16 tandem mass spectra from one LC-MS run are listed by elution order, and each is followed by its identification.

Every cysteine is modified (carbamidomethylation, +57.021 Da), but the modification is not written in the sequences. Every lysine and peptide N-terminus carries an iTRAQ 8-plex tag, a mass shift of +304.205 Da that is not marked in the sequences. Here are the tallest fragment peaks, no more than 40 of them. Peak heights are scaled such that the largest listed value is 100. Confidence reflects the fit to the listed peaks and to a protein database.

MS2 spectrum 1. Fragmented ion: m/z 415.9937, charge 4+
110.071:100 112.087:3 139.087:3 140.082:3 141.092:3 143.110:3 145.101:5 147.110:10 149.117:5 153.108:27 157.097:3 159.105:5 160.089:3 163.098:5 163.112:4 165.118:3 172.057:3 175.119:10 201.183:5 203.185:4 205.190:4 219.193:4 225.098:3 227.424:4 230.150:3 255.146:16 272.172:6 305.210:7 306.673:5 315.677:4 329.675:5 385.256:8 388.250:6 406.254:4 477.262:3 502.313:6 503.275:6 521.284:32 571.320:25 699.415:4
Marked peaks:
y(1) 175.12
y(2) 272.17
y(3) 385.26
y(5) 571.32
y(6)++ 502.31
b(1) 406.25
b(2) 521.28
b(3)++ 329.68
y(2)-NH3 255.15
b(2)-H2O 503.28
immonium H 110.07
immonium R-NH3 112.09
whole tag 305.21
Top hit: TDHKGELPR, probability 99%
Precursor error: -3.7 ppm
Explained intensity: 63%
Source protein: RWD domain containing 4 (RWDD4, A0A8C2PDB8)
Position in protein: 160-168
Order not fixed by the main ion series: G5-E6

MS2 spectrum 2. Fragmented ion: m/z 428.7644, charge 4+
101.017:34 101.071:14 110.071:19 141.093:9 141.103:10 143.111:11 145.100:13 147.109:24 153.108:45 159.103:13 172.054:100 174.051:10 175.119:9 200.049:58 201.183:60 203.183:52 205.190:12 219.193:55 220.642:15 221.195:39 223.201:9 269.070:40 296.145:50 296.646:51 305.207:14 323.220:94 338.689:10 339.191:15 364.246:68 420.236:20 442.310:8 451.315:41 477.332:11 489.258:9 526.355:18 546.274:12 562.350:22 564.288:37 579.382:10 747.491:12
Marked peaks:
y(1) 451.32
y(2)++ 442.31
y(4)++ 526.36
b(1) 420.24
b(3) 564.29
b(2)-H2O 489.26
b(3)-H2O 546.27
Top hit: DSGPPAKK, probability 90%
Precursor error: -6.5 ppm
Explained intensity: 13%
Order not fixed by the main ion series: S2-G3, P5-A6

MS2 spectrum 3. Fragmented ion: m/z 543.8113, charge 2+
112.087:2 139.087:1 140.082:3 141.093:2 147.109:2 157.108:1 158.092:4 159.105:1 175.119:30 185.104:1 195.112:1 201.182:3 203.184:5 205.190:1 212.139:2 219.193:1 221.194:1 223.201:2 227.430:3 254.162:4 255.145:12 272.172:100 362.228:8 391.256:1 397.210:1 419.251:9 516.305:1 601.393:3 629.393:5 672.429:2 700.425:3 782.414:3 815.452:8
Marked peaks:
y(1) 175.12
y(2) 272.17
b(1) 362.23
b(2) 419.25
b(3) 516.31
b(4) 629.39
b(5) 700.43
b(6) 815.45
y(1)-H2O 157.11
y(1)-NH3 158.09
y(2)-H2O 254.16
y(2)-NH3 255.15
a(2) 391.26
a(4) 601.39
a(5) 672.43
immonium R-NH3 112.09
Top hit: GGPLADPR, probability 99%
Precursor error: -5.1 ppm
Explained intensity: 85%
Order not fixed by the main ion series: none

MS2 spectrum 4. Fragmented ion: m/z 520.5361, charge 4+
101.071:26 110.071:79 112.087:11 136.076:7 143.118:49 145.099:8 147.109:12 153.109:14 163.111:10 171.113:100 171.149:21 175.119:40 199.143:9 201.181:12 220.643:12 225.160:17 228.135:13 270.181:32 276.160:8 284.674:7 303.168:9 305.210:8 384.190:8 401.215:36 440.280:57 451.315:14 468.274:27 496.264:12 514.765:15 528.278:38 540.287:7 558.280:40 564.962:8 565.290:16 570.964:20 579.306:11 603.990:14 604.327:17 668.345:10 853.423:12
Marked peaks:
y(1) 175.12
y(3) 401.22
y(9)++ 514.77
y(10)++ 558.28
y(3)-NH3 384.19
y(4)-NH3 540.29
y(5)-NH3 668.35
y(7)-NH3 853.42
internal AVV 270.18
immonium Q 101.07
immonium R-NH3 112.09
immonium Y 136.08
whole tag 305.21
Top hit: VAVVQYSGTGQQRPER, probability 90%
Precursor error: -1.1 ppm
Explained intensity: 29%
Order not fixed by the main ion series: V1-Y6, G8-R13, P14-E15

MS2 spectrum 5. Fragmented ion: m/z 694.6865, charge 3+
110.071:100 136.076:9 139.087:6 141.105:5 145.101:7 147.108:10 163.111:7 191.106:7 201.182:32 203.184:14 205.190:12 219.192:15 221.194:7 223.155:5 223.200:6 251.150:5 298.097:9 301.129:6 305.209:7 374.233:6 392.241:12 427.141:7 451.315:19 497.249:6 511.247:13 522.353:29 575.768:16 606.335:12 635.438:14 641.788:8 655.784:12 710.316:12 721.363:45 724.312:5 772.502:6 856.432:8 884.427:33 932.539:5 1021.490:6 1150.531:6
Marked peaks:
y(1) 451.32
y(2) 522.35
y(3) 635.44
y(4) 772.50
y(5) 932.54
b(1) 392.24
b(3) 606.34
b(4) 721.36
b(5) 884.43
b(6) 1021.49
b(6)++ 511.25
b(7) 1150.53
b(7)++ 575.77
b(8)++ 655.78
b(9)++ 724.31
a(5) 856.43
internal HL-CO 223.16
internal HL 251.15
internal CH 298.10
internal YH 301.13
internal HEC 427.14
immonium H 110.07
immonium Y 136.08
Top hit: SVDDYHECHLAK, probability 99%
Precursor error: -4.1 ppm
Explained intensity: 69%
Order not fixed by the main ion series: V2-D3

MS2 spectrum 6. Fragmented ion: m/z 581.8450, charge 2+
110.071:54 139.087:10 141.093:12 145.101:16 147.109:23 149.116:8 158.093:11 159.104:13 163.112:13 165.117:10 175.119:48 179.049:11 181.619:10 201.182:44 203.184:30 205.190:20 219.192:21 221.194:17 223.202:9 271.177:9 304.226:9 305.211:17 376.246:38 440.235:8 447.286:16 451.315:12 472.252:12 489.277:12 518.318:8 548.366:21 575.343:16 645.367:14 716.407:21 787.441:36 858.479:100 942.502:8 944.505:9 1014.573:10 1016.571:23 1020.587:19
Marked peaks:
y(1) 175.12
y(5) 489.28
y(7) 645.37
y(8) 716.41
y(9) 787.44
b(1) 376.25
b(2) 447.29
b(3) 518.32
b(4) 575.34
y(1)-NH3 158.09
y(2)-NH3 271.18
y(5)-NH3 472.25
whole tag 305.21
Top hit: AAAGVGGSLR, probability 99%
Precursor error: -1.6 ppm
Explained intensity: 32%
Source protein: Leucine zipper putative tumor suppressor 2 (LZTS2, A0A452F1M1)
Position in protein: 566-575
Order not fixed by the main ion series: G6-L9

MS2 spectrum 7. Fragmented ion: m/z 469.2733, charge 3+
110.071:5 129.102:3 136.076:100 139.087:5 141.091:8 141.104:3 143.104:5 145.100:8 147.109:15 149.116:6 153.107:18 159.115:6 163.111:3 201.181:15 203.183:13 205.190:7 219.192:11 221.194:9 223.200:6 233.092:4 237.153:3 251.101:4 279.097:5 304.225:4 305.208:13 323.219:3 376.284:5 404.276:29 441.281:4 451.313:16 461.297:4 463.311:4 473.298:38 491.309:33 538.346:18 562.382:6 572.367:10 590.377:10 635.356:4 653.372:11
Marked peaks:
y(1) 451.31
y(2) 538.35
y(3) 653.37
b(1) 404.28
b(2) 491.31
b(3) 590.38
y(3)-H2O 635.36
b(2)-H2O 473.30
b(3)-H2O 572.37
a(1) 376.28
a(2) 463.31
a(3) 562.38
internal YD-CO 251.10
internal YD 279.10
immonium Y 136.08
whole tag 305.21
Top hit: VSVYDSK, probability 99%
Precursor error: -6.6 ppm
Explained intensity: 65%
Order not fixed by the main ion series: none

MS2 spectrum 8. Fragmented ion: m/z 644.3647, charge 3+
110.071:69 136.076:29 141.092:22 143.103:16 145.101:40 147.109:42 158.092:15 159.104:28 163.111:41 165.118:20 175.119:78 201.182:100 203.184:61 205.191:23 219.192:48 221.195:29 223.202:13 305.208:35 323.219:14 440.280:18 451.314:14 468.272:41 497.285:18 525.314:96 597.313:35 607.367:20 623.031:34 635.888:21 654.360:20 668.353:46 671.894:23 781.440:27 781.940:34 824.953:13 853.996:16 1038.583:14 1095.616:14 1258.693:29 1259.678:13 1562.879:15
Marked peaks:
y(1) 175.12
b(1) 468.27
b(2) 597.31
b(3) 668.35
b(4) 781.44
b(5)++ 607.37
b(6)++ 671.89
y(1)-NH3 158.09
y(5)-CH4SO 525.31
a(1) 440.28
precursor-CH4SO+++ 623.03
immonium Y 136.08
Top hit: YEALKEPM(+15.99)VAR, probability 99%
Precursor error: -4.4 ppm
Explained intensity: 36%
Order not fixed by the main ion series: P7-A10

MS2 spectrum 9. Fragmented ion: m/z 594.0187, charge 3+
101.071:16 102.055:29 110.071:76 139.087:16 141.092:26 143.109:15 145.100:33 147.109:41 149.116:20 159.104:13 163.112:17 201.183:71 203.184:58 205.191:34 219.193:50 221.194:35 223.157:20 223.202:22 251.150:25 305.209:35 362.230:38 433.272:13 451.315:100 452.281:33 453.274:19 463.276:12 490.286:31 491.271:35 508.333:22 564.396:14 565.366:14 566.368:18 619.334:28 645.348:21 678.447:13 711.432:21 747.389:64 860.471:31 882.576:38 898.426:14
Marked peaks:
y(1) 451.32
y(2) 564.40
y(3) 678.45
b(1) 362.23
b(2) 490.29
b(3) 619.33
b(4) 747.39
b(5) 860.47
y(5)-NH3++ 452.28
y(6)-H2O++ 508.33
immonium Q 101.07
immonium E 102.06
whole tag 305.21
Top hit: GQEQLLENIK, probability 99%
Precursor error: -0.5 ppm
Explained intensity: 37%
Order not fixed by the main ion series: L6-E7

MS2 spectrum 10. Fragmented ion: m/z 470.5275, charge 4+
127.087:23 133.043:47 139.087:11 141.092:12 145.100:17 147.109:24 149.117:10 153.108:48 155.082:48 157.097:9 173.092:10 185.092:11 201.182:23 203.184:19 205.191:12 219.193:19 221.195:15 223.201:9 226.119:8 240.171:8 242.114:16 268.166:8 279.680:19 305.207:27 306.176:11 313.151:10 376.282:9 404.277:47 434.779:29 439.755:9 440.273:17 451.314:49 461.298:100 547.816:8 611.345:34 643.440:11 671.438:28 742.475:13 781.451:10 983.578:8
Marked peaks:
y(1) 451.31
y(2) 611.35
y(2)++ 306.18
y(4) 781.45
y(5)++ 439.76
b(1) 404.28
b(2) 461.30
b(4) 671.44
b(5) 742.48
b(8)-H2O 983.58
a(1) 376.28
a(4) 643.44
internal SPG 242.11
internal GPL 268.17
internal ASPG 313.15
immonium C(cam) 133.04
Top hit: VGPLATASPGLCK, probability 99%
Precursor error: -2.6 ppm
Explained intensity: 48%
Source protein: Inositol-3-phosphate synthase 1 (ISYNA1, A0A452FRH9)
Position in protein: 516-528
Order not fixed by the main ion series: P3-L4, T6-S8, G10-L11

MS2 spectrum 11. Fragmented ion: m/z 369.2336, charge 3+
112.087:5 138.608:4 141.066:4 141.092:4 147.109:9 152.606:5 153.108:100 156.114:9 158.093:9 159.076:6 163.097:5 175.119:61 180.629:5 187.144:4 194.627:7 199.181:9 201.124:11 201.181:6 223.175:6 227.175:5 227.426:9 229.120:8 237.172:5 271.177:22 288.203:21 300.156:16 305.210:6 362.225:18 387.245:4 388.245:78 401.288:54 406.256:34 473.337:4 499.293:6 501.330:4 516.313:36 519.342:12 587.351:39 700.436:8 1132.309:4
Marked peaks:
y(1) 175.12
y(2) 288.20
y(3) 401.29
y(4) 516.31
y(5) 587.35
y(6) 700.44
b(1) 406.26
b(2) 519.34
y(1)-NH3 158.09
y(2)-NH3 271.18
y(4)-NH3 499.29
b(2)-H2O 501.33
internal II-CO 199.18
internal DI-CO 201.12
internal II 227.18
internal DI 229.12
internal IAD 300.16
immonium R-NH3 112.09
whole tag 305.21
Top hit: TIADIIR, probability 95%
Precursor error: -1.8 ppm
Explained intensity: 55%
Order not fixed by the main ion series: none

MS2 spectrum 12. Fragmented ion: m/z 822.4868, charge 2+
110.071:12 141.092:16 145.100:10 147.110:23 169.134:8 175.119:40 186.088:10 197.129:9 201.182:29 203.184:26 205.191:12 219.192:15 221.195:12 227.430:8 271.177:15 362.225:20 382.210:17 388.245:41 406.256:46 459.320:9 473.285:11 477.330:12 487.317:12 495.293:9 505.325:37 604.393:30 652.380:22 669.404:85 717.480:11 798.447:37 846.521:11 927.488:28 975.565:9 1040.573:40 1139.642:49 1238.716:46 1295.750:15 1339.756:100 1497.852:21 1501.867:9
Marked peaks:
y(1) 175.12
y(4) 473.29
y(6) 669.40
y(7) 798.45
y(8) 927.49
y(9) 1040.57
y(10) 1139.64
y(11) 1238.72
b(1) 406.26
b(2) 505.33
b(3) 604.39
b(4) 717.48
b(5) 846.52
b(6) 975.57
y(2)-NH3 271.18
y(6)-NH3 652.38
b(2)-H2O 487.32
b(10)-NH3 1339.76
a(2) 477.33
internal PV-CO 169.13
internal GQ 186.09
internal PV 197.13
internal PVGQ 382.21
internal PVGQL 495.29
Top hit: TVVLEEPVGQLR, probability 99%
Precursor error: +1.8 ppm
Explained intensity: 71%
Order not fixed by the main ion series: P7-V8, G9-L11

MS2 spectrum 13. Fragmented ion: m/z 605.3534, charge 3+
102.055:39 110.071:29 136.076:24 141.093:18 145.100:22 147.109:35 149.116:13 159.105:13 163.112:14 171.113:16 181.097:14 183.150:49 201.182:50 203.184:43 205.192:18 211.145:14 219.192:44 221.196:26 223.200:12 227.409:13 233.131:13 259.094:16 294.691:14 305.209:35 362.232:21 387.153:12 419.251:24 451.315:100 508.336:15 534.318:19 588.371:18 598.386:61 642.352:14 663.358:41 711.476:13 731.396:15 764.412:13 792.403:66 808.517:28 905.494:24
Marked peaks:
y(1) 451.32
y(2) 598.39
y(3) 711.48
y(4) 808.52
b(2) 534.32
b(3) 663.36
b(4) 792.40
b(5) 905.49
a(4) 764.41
internal QEE 387.15
immonium E 102.06
Top hit: TQEELTPLFK, probability 99%
Precursor error: -3.5 ppm
Explained intensity: 39%
Order not fixed by the main ion series: T1-Q2

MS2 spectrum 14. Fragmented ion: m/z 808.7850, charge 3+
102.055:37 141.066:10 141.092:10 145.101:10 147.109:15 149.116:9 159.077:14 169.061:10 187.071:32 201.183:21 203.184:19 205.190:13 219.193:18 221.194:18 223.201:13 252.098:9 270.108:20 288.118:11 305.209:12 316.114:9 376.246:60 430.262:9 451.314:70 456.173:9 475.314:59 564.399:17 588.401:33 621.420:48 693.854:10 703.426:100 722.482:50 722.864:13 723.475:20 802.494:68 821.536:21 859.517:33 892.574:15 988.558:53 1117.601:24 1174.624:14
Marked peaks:
y(1) 451.31
y(2) 564.40
y(3) 621.42
y(5) 821.54
y(6) 892.57
b(1) 376.25
b(2) 475.31
b(3) 588.40
b(4) 703.43
b(5) 802.49
b(6) 859.52
b(7) 988.56
b(8) 1117.60
b(9) 1174.62
internal GT-H2O 141.07
internal GT 159.08
internal GE-H2O 169.06
internal GE 187.07
internal EGT-H2O 270.11
internal EGT 288.12
internal GEE 316.11
immonium E 102.06
whole tag 305.21
Top hit: AVLDVGEEGTEGAAVTGIK, probability 99%
Precursor error: -1.5 ppm
Explained intensity: 74%
Order not fixed by the main ion series: T10-A13, V15-T16

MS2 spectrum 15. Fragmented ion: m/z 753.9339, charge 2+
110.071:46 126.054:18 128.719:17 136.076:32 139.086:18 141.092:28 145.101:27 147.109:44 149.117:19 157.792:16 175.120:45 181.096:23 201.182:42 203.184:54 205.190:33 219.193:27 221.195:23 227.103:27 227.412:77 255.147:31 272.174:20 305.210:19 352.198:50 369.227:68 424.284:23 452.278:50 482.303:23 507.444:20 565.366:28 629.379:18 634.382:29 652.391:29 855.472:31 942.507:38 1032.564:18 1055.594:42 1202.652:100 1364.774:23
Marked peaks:
y(1) 175.12
y(2) 272.17
y(3) 369.23
y(4) 482.30
y(5) 629.38
y(7) 855.47
y(8) 942.51
y(9) 1055.59
b(1) 452.28
b(2) 565.37
b(3) 652.39
y(2)-NH3 255.15
y(3)-NH3 352.20
b(3)-H2O 634.38
a(1) 424.28
internal PE 227.10
Top hit: FLSPEFIPPR, probability 99%
Precursor error: -1.1 ppm
Explained intensity: 43%
Order not fixed by the main ion series: P4-E5

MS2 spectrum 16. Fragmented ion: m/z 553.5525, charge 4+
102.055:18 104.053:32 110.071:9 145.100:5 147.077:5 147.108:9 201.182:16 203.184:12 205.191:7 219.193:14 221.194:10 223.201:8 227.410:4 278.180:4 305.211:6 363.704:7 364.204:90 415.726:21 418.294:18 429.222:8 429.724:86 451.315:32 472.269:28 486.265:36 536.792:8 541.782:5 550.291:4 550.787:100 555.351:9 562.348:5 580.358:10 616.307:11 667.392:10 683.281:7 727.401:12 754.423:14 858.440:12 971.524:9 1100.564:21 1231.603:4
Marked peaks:
y(1) 451.32
y(2) 580.36
y(3) 667.39
y(4) 754.42
b(1) 418.29
b(2) 555.35
b(2)++ 278.18
b(4) 727.40
b(4)++ 364.20
b(5) 858.44
b(5)++ 429.72
b(6) 971.52
b(6)++ 486.27
b(7) 1100.56
b(7)++ 550.79
b(8) 1231.60
b(8)++ 616.31
y(2)-H2O 562.35
b(7)-H2O++ 541.78
immonium E 102.06
immonium M 104.05
immonium H 110.07
whole tag 305.21
Top hit: LHGDMLEMILSSEK, probability 99%
Precursor error: -4.1 ppm
Explained intensity: 76%
Order not fixed by the main ion series: G3-D4

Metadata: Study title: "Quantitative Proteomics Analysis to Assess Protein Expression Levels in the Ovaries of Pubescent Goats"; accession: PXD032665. The sample was prepared from Capra hircus. Sample conditions: strain: Anhui white goat; material: ovary; itraq mix: prepubertal and pubertal ovaries. Digestion protease: trypsin. Instrument: Q Exactive HF.